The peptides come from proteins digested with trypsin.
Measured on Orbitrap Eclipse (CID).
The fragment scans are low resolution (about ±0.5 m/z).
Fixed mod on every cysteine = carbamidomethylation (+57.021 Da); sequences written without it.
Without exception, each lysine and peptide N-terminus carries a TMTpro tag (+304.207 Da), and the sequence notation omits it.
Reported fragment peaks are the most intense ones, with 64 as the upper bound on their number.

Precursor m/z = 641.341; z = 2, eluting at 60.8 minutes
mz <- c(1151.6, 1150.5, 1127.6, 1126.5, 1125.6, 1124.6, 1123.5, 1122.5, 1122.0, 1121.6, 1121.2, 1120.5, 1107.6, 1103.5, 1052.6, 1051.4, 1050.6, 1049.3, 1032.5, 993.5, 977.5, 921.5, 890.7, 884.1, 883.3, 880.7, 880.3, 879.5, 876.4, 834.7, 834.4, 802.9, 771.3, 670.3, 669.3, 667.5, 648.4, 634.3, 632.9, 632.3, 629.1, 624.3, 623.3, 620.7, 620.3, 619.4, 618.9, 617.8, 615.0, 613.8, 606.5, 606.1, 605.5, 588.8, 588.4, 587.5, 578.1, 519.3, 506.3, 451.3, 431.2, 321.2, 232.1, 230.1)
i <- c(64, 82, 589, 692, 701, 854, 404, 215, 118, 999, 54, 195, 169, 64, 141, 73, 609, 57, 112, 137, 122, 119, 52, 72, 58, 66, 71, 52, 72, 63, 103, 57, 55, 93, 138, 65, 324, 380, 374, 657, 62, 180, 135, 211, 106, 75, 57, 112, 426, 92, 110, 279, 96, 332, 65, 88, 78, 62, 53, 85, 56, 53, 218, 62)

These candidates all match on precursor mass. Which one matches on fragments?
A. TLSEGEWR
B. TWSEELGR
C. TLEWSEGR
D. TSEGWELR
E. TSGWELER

C. How many b and y ions does each candidate match? 5 for A, 4 for B, 9 for C, 2 for D and 2 for E.

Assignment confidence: 0.99
Matched peaks: y2 at 232.1, y5 at 634.3, y7 at 876.4, b2 at 519.3, b3 at 648.4, b4 at 834.4, b5 at 921.5, b6 at 1050.6, b7 at 1107.6, y4-NH3 at 431.2, b6-H2O at 1032.5, a3 at 620.3, precursor-H2O++ at 632.3, b6 M+1 at 1051.4